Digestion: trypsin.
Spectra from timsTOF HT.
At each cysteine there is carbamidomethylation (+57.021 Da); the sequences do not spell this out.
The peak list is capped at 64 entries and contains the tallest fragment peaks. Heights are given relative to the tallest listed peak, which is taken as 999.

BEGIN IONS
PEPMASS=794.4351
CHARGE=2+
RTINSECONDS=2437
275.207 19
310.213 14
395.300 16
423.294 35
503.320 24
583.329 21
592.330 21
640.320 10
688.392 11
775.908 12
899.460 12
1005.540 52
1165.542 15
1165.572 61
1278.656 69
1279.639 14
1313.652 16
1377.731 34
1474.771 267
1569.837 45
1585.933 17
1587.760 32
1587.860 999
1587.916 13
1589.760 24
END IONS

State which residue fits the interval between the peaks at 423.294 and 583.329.
The gap amounts to 160.035; the matching residue is cysteine (C) with carbamidomethylation at residue mass 160.031.

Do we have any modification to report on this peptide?
No reportable modification.

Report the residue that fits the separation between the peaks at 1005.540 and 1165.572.
The step is 160.032; cysteine (C) with carbamidomethylation has residue mass 160.031 and matches it.

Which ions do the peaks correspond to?
275.21 = y2; 503.32 = y4; 1005.54 = y9; 1165.57 = y10; 1278.66 = y11; 1377.73 = y12; 1474.77 = y13; 310.21 = b3; 423.29 = b4; 583.33 = b5; 899.46 = b9; 1313.65 = b12; 395.30 = a4; 1587.86 = precursor

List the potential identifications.
IPVICGTTGWLDKK
Certainty: 99%

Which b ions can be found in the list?
b3, b4, b5, b9 and b12.